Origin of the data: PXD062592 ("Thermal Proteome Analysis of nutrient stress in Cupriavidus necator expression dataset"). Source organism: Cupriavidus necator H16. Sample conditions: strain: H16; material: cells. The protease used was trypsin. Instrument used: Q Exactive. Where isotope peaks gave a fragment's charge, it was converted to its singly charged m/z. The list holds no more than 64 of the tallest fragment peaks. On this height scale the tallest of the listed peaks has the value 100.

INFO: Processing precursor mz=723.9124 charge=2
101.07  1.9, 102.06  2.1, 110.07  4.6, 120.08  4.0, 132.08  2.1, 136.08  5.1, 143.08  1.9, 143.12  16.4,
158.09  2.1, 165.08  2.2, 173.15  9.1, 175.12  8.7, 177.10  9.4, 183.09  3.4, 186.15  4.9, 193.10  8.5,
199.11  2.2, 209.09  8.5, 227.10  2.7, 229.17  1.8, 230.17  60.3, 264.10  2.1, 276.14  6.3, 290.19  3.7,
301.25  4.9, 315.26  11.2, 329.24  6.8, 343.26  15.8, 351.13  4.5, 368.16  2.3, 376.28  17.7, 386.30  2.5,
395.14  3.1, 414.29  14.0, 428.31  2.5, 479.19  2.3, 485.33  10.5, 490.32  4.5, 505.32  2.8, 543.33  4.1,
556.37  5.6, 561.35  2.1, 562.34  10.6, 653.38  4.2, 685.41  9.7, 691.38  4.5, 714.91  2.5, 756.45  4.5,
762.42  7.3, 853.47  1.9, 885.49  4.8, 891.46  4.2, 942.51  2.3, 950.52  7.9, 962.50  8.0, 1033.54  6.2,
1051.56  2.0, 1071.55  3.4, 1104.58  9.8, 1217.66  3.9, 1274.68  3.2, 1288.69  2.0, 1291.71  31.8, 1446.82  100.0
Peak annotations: {"376.28": "y1 +K[TMT6plex]", "505.32": "y2 +E", "562.34": "y3 +G", "691.38": "y4 +E", "762.42": "y5 +A", "891.46": "y6 +Q[Deamidated]", "962.50": "y7 +A", "1033.54": "y8 +A", "1104.58": "y9 +A", "343.26": "b1 +[TMT6plex]-L", "414.29": "b2 +A", "485.33": "b3 +A", "556.37": "b4 +A", "685.41": "b5 +Q[Deamidated]", "756.45": "b6 +A", "885.49": "b7 +E", "942.51": "b8 +G", "1071.55": "b9 +E", "315.26": "a1", "386.30": "a2", "714.91": "precursor-H2O++", "1446.82": "precursor", "102.06": "imm E", "230.17": "tag ion"}
Possible sequences:
- [TMT6plex]-LAAAQ[Deamidated]AEGEK[TMT6plex]	99%
PTMs: a TMT 6/10/11-plex tag on the N-terminus, deamidation on Q5 and a TMT 6/10/11-plex tag on K10 | Share of listed intensity explained: 61% | Bond coverage: 9 of 9 | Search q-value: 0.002 | Protein match: Large ribosomal subunit protein bL9 (rplI, Q0K9E8) | Taxon: Cupriavidus necator | Measured neutral mass: 1445.810 Da | Order not shown by the fragments: none